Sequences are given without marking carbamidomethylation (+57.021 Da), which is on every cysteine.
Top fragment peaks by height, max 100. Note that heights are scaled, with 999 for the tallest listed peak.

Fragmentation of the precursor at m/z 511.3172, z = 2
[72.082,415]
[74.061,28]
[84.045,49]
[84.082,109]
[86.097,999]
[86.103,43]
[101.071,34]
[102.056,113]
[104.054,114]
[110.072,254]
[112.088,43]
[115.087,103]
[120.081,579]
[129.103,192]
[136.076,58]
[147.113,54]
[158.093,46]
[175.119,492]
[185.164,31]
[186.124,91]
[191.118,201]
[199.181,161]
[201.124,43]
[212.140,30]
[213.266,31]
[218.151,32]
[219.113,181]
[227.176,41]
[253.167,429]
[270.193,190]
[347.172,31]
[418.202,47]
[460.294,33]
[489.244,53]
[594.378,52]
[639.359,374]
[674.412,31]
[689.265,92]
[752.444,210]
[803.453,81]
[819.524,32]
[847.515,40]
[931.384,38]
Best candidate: LRIPGGPGVR
Confidence in the match: fairly high
Modifications: none | Molecular formula: C45H80N16O11 | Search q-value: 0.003
Identified fragments:
imm. L/I	86.097
y1	175.119
b2-NH3	253.167
imm. V	72.082
y7	639.359
y8	752.444
b2	270.193
b6	594.378
y1-NH3	158.093
imm. R-NH3	112.088
b9	847.515
a9	819.524

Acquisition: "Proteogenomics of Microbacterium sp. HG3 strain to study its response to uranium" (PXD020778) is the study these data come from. Sample: Microbacterium sp. Conditions of this sample: strain: HG3. The protease used was trypsin. For these measurements the instrument was Q Exactive HF.